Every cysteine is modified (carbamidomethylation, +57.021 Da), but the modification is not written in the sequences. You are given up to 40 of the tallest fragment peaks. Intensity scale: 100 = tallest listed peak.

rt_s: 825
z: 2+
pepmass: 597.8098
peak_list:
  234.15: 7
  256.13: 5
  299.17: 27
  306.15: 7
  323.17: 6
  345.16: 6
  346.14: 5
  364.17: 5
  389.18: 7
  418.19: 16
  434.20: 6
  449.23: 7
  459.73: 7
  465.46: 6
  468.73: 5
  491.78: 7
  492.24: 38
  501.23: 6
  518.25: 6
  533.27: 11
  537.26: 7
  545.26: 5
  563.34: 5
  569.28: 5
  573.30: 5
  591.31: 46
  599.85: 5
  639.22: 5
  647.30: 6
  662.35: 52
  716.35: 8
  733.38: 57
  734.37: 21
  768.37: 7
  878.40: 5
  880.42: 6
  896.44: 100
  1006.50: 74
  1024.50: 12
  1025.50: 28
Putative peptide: AVQYAAVNGSSK
Probability correct: 0.99
Precursor mass error: +0.8 ppm | Bonds covered: 7 of 11 | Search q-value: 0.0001
Assignments: 896.44 is y9, 1006.50 is y10-H2O, 733.38 is y8, 662.35 is y7, 591.31 is y6, 492.24 is y5, 299.17 is b3, 1024.50 is y10, 533.27 is b5, 716.35 is y8-NH3, 234.15 is y2, 434.20 is int QYAA, 323.17 is y7-NH3^2+, 573.30 is y6-H2O

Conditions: The sample was obtained from Caulobacter vibrioides NA1000. Protease used: trypsin. The data come from timsTOF Pro.